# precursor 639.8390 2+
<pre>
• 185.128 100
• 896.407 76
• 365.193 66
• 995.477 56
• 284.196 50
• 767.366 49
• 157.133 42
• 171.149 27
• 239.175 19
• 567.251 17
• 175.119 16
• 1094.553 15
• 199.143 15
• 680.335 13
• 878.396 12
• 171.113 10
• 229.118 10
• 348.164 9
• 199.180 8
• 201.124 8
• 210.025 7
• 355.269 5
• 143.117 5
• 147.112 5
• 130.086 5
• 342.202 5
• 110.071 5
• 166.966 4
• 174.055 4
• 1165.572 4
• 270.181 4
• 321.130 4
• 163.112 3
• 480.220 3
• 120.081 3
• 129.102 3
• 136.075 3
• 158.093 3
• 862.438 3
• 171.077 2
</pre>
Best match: LAVVESLSDW[Trp->Kynurenin]R (confidence 0.90)
Elemental formula: C56H91N15O19
Theoretical neutral mass: 1277.6616 Da
Mass error: +1.5 ppm
Bond coverage: 10 of 10
Precursor neutral mass: 1277.663 Da
Assignments:
<pre>
• 185.128 100 [b2]
• 896.407 76 [y7]
• 365.193 66 [y2]
• 995.477 56 [y8]
• 284.196 50 [b3]
• 767.366 49 [y6]
• 157.133 42 [a2]
• 171.149 27 [int VV-CO]
• 239.175 19 [n/a]
• 567.251 17 [y4]
• 175.119 16 [y1]
• 1094.553 15 [y9]
• 199.143 15 [int VV]
• 680.335 13 [y5]
• 878.396 12 [y7-H2O]
• 171.113 10 [int AV]
• 229.118 10 [int VE]
• 348.164 9 [y2-NH3]
• 199.180 8 [n/a]
• 201.124 8 [int SL]
• 210.025 7 [n/a]
• 355.269 5 [n/a]
• 143.117 5 [int AV-CO]
• 147.112 5 [n/a]
• 130.086 5 [n/a]
• 342.202 5 [n/a]
• 110.071 5 [n/a]
• 166.966 4 [n/a]
• 174.055 4 [n/a]
• 1165.572 4 [y10]
• 270.181 4 [int AVV]
• 321.130 4 [n/a]
• 163.112 3 [n/a]
• 480.220 3 [y3]
• 120.081 3 [n/a]
• 129.102 3 [n/a]
• 136.075 3 [n/a]
• 158.093 3 [y1-NH3]
• 862.438 3 [n/a]
• 171.077 2 [n/a]
</pre>

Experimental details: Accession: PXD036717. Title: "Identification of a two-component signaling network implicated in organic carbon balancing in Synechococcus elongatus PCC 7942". Organism: Synechococcus elongatus PCC 7942 = FACHB-805. Sample conditions: strain: PCC 7942; material: cells; genotype: sucrose export strain (CscB-SPS); extract: streptavidin-enriched biotinylated proteins; comparison: ManS-APEX2 bait versus parent strain without fusion. Enzymatic digestion was performed using trypsin. Instrument | Q Exactive. Where isotope peaks gave a fragment's charge, it was converted to its singly charged m/z.